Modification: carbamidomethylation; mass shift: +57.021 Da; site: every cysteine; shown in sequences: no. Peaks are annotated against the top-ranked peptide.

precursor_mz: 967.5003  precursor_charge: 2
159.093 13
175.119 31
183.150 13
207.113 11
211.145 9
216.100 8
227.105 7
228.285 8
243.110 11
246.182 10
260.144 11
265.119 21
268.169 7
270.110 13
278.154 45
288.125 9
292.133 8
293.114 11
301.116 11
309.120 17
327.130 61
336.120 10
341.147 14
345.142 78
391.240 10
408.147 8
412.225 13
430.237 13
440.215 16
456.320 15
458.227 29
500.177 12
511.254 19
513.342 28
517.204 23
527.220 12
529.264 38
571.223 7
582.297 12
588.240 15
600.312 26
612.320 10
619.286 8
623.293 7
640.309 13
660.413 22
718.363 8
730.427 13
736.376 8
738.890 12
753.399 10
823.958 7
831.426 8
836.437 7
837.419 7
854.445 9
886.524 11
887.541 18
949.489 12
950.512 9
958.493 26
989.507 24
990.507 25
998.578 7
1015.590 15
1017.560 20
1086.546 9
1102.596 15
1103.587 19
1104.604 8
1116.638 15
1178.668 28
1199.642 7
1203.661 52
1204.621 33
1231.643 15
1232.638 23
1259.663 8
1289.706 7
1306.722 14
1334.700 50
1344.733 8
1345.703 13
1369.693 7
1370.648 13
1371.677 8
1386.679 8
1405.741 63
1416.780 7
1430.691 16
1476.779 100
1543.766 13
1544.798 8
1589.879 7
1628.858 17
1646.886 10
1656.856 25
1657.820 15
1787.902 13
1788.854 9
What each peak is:
| m/z | ion |
|---|---|
| 278.15 | y2 |
| 391.24 | y3 |
| 730.43 | y6 |
| 886.52 | y7 |
| 1017.56 | y8 |
| 1116.64 | y9 |
| 1203.66 | y10 |
| 1334.70 | y11 |
| 1405.74 | y12 |
| 1476.78 | y13 |
| 738.89 | y13(2+) |
| 1589.88 | y14 |
| 1646.89 | y15 |
| 823.96 | y15(2+) |
| 345.14 | b4 |
| 458.23 | b5 |
| 529.26 | b6 |
| 1430.69 | b14 |
| 1543.77 | b15 |
| 1656.86 | b16 |
| 1787.90 | b17 |
| 260.14 | y2-18 |
| 1628.86 | y15-18 |
| 270.11 | b3-18 |
| 327.13 | b4-18 |
| 440.22 | b5-18 |
| 511.25 | b6-18 |
| 582.30 | b7-18 |
| 958.49 | parent-18(2+) |
| 216.10 | int(GTG) |
| 227.11 | int(PE) |
Suggested sequence: (+42.01)-SGTGIAAMSVMRPELIMK
Match confidence: fair, 80%
Measured neutral mass: 1932.986 Da

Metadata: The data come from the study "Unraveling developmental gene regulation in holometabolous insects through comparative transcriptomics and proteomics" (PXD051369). The sample is from Bombyx mori. Sample details: material: whole animal; time: pupa, day 3 post-pupation; stage: pupa. Digestion: trypsin. MS2 spectra: HCD, acquired on Orbitrap Exploris 480.